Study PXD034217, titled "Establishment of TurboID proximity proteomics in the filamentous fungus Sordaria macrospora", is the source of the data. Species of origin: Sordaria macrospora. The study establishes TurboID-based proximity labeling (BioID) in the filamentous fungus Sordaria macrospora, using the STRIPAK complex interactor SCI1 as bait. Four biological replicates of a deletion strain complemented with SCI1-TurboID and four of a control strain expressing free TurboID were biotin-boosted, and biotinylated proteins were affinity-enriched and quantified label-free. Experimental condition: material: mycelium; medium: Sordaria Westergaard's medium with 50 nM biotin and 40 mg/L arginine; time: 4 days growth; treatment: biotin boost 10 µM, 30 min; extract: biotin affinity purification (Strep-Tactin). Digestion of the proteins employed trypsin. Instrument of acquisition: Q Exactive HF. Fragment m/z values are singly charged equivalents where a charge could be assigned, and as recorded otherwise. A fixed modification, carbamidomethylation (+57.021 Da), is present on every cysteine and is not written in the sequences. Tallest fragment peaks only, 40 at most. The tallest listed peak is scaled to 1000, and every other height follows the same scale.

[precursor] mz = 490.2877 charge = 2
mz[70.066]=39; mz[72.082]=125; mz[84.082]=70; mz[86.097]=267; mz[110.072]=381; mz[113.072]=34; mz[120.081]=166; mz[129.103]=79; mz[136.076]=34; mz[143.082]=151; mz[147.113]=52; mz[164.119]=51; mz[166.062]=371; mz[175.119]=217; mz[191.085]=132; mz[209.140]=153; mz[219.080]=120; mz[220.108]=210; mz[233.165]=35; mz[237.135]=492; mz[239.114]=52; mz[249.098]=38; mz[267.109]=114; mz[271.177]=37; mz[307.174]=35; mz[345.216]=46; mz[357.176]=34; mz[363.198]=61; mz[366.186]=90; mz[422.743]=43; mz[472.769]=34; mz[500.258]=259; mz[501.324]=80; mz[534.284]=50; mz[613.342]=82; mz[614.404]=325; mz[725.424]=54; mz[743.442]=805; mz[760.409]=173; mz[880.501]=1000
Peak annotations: y1 = 175.119, y5 = 614.404, y6 = 743.442, y7 = 880.501, b2 = 237.135, y2-17 = 271.177, a2 = 209.140, HE-28 internal = 239.114, HE-18 internal = 249.098, HE internal = 267.109, ELN internal = 357.176, immonium V = 72.082, immonium L/I = 86.097, immonium H = 110.072
First choice: VHELNVIR (0.99)
Elemental formula: C43H74N14O12; Monoisotopic mass: 978.5611 Da; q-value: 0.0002; Organism: Sordaria macrospora; Measured neutral mass: 978.561 Da